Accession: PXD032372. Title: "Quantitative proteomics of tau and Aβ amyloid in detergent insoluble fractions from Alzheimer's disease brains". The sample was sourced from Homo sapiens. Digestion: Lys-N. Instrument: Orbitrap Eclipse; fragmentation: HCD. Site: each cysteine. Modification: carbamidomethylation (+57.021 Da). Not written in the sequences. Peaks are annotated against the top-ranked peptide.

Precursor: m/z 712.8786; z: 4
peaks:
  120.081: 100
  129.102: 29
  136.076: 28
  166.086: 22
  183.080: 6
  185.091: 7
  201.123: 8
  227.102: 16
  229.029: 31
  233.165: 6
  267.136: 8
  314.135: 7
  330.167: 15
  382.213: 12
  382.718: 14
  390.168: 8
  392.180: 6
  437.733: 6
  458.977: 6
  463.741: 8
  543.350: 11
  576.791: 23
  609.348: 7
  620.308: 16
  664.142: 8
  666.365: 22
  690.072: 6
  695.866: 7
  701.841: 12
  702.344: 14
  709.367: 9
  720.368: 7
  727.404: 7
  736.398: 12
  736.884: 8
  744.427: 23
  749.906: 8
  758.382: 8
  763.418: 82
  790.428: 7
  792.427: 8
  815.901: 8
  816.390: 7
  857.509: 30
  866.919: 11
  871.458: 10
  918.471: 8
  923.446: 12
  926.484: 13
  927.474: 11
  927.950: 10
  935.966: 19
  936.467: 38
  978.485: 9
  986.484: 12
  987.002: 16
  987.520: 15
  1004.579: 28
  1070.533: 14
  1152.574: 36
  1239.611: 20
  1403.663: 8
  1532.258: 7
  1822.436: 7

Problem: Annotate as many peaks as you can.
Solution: {"y5": 609.348, "y6 +G": 666.365, "y7 +P": 763.418, "y7^2": 382.213, "y8 +Y": 926.484, "y8^2": 463.741, "y10 +PE": 1152.574, "y10^2": 576.791, "y11 +S": 1239.611, "y11^2": 620.308, "y12^2 +Y": 701.841, "y13^2 +L": 758.382, "y14^2 +D": 815.901, "b5": 543.350, "b7 +NS": 744.427, "b8 +L": 857.509, "b9 +F": 1004.579, "b7-17": 727.404, "int. SP": 185.091, "int. SL": 201.123, "int. PE": 227.102, "int. SPE": 314.135, "int. LTD": 330.167, "int. PEY": 390.168, "int. DLY": 392.180, "imm F": 120.081, "imm Y": 136.076, "y12^2 M+1": 702.344}

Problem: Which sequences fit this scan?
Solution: KSTLINSLFLTDLYSPEYPGPSHRI
Probability correct: 0.99

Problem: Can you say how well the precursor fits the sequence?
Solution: Since the calculated m/z is 712.8775, the error works out to +1.6 ppm.

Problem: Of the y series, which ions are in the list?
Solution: y5, y6, y7, y8, y10, y11, y12, y13 and y14.

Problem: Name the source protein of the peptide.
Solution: Septin-7 (SEPTIN7, Q16181), residues 63 to 87.